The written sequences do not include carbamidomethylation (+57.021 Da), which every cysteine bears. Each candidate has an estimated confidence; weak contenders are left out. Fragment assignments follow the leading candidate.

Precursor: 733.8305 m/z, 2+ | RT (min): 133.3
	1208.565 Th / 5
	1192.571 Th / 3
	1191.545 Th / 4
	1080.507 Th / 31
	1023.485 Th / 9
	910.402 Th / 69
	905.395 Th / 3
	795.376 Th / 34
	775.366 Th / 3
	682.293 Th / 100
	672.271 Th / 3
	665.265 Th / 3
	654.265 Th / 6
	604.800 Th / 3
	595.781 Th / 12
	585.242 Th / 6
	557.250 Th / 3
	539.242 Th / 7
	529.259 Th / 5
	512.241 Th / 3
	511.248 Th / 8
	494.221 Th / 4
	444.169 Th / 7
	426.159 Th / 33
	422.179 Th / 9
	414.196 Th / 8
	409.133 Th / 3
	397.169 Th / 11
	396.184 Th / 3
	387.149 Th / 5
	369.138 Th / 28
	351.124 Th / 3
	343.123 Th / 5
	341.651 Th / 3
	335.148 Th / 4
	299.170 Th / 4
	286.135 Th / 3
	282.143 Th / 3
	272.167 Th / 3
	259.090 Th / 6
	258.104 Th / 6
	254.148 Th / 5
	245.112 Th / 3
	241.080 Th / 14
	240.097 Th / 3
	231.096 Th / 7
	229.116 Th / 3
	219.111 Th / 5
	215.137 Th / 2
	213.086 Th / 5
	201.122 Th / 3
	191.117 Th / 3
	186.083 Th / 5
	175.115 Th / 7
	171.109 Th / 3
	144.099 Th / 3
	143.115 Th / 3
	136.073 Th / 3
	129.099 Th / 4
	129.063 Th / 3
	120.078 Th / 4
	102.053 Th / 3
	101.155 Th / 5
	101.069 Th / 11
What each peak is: 175.115 = y1 +R, 335.148 = y2 +C, 422.179 = y3 +S, 585.242 = y4 +Y, 682.293 = y5 +P, 795.376 = y6 +L, 910.402 = y7 +D, 1023.485 = y8 +I, 512.241 = y8++, 1080.507 = y9 +G, 1208.565 = y10 +Q, 259.090 = b2 +EE, 387.149 = b3 +Q, 444.169 = b4 +G, 557.250 = b5 +I, 665.265 = y5-NH3, 1191.545 = y10-NH3, 595.781 = y10-H2O++, 241.080 = b2-H2O, 369.138 = b3-H2O, 426.159 = b4-H2O, 539.242 = b5-H2O, 654.265 = b6-H2O, 102.053 = a1, 231.096 = a2, 529.259 = a5, 201.122 = internal ID-CO, 229.116 = internal ID, 299.170 = internal QGI, 414.196 = internal QGID, 101.069 = imm. Q, 136.073 = imm. Y
Ranked matches:
#1 EEQGIDLPYSCR: 0.99
Monoisotopic mass: 1465.6507 Da
Matched intensity: 79%
Bond coverage: 10 of 11
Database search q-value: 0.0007
Neutral mass: 1465.646 Da
Order taken from the database: none

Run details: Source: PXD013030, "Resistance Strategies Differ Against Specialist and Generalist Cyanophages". The digestion used trypsin. Acquisition details: instrument Q Exactive, fragmentation HCD.